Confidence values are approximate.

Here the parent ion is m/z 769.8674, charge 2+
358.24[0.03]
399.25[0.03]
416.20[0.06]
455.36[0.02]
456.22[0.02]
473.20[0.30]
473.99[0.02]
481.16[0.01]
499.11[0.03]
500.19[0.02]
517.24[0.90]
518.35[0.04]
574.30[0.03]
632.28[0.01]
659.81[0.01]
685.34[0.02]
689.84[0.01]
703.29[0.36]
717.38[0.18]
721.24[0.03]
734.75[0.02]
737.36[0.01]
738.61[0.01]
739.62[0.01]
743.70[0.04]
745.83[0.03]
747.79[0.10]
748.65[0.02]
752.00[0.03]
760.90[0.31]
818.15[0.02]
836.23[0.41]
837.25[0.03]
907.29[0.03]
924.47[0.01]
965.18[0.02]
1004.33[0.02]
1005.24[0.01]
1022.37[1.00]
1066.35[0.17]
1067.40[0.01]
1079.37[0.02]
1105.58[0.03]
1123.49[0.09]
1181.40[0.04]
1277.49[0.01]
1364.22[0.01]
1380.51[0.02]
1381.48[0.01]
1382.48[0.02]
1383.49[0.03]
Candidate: [TMT6plex]-QDTFDADTPGSR
Probability: 99%
Modified residues: a TMT 6/10/11-plex tag on the N-terminus; Elemental formula: C61[13C]4H100N17[15N]O25; Calculated monoisotopic mass: 1537.7212 Da; Precursor error: -0.6 ppm; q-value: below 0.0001; Protein match: Voltage-dependent L-type calcium channel subunit beta-1 (Cacnb1, Q8R3Z5); Position in protein: 497-508; Precursor neutral mass: 1537.720 Da
Fragment annotation:
  358.24 b1
  399.25 y4-NH3
  416.20 y4
  473.20 b2
  517.24 y5
  518.35 y5 isotope
  574.30 b3
  703.29 y7
  721.24 b4
  760.90 precursor-H2O++
  836.23 b5
  837.25 b5 isotope
  907.29 b6
  1022.37 b7
  1066.35 y10
  1067.40 y10 isotope
  1105.58 b8-H2O
  1123.49 b8
  1181.40 y11
  1277.49 b10

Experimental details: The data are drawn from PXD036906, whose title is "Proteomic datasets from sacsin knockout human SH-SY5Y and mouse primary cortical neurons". The sample was sourced from Mus musculus. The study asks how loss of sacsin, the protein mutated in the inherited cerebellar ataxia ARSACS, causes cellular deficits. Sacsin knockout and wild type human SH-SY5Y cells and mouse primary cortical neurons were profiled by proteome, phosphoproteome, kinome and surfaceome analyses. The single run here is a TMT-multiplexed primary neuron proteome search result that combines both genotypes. Protease used: trypsin. The method of fragmentation was CID. Fragment masses are of low resolution, good to about 0.5 m/z.